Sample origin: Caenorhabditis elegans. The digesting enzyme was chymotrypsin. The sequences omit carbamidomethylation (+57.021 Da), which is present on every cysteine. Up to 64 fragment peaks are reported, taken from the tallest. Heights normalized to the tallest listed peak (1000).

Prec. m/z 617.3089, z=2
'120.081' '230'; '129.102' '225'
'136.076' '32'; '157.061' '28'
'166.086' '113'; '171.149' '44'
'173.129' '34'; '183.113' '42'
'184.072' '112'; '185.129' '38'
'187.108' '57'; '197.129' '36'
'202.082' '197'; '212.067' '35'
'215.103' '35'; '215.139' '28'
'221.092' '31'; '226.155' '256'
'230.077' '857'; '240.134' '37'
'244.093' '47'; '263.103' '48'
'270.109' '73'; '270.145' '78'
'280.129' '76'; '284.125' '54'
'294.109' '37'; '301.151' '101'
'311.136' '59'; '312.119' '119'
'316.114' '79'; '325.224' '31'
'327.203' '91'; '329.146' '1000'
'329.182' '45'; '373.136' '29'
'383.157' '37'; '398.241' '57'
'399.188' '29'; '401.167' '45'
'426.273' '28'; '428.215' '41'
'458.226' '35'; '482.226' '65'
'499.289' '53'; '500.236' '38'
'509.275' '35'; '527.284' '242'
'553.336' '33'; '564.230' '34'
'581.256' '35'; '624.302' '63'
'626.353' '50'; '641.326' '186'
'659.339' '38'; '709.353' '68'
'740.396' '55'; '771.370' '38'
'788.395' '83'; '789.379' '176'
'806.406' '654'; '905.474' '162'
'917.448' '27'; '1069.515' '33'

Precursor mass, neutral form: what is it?
A neutral mass of 1232.603 Da follows from (m/z − 1.00728) × 2.

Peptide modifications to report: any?
No modification to report.

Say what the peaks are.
{"120.081": "imm(F)", "166.086": "y1+", "187.108": "int DV-CO", "197.129": "int VP", "202.082": "a2+", "212.067": "b2-H2O+", "215.103": "int DV", "226.155": "int PK", "230.077": "b2+", "244.093": "int EN", "263.103": "y2-NH3+", "280.129": "y2+", "301.151": "a3+", "311.136": "b3-H2O+", "312.119": "b3-NH3+", "325.224": "int VPK", "327.203": "int PKT", "329.146": "b3+", "398.241": "int PKTA", "426.273": "int VPKT", "428.215": "b4+", "527.284": "int PKTAE", "564.230": "y5-NH3+", "581.256": "y5+", "641.326": "int PKTAEN", "709.353": "y6+", "788.395": "y7-H2O+", "789.379": "y7-NH3+", "806.406": "y7+", "905.474": "y8+"}

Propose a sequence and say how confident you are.
NDVVPKTAENF, probability 0.99

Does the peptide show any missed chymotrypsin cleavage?
No site was missed.

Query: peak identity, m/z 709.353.
m/z 709.353 represents y6+, namely the last 6 residues (KTAENF), charge 1+.